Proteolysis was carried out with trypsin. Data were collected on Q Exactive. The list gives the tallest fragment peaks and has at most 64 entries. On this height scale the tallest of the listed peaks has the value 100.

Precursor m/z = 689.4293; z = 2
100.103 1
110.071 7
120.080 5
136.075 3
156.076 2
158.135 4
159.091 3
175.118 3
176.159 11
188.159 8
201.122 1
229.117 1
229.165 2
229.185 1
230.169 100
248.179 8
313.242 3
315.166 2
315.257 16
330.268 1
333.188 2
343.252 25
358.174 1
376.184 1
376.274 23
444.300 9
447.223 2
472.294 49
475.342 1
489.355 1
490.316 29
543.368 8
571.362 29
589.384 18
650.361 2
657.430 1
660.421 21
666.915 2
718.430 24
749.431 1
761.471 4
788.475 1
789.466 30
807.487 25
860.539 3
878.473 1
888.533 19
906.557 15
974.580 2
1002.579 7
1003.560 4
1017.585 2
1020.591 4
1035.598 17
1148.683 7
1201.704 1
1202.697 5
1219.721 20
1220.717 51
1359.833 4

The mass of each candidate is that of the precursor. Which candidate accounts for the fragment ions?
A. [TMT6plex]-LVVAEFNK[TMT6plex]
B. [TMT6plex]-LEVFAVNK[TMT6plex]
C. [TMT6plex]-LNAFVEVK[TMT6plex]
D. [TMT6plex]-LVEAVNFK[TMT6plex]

Candidate B, [TMT6plex]-LEVFAVNK[TMT6plex]. b and y ions matched to peaks: 6 for A, 14 for B, 5 for C and 6 for D.

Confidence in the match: high
Labelled peaks: 230.169 (tag ion), 472.294 (b2), 789.466 (b5), 571.362 (b3), 490.316 (y2), 343.252 (b1), 807.487 (y5), 718.430 (b4), 376.274 (y1), 660.421 (y4), 888.533 (b6), 589.384 (y3), 1035.598 (y7), 315.257 (a1), 906.557 (y6), 444.300 (a2), 543.368 (a3), 1002.579 (b7), 120.080 (immonium F), 761.471 (a5), 860.539 (a6), 447.223 (int(EVFA)), 974.580 (a7), 1017.585 (y7-H2O), 358.174 (int(EVF-H2O)), 229.117 (int(EV)), 201.122 (int(EV-CO)), 376.184 (int(EVF))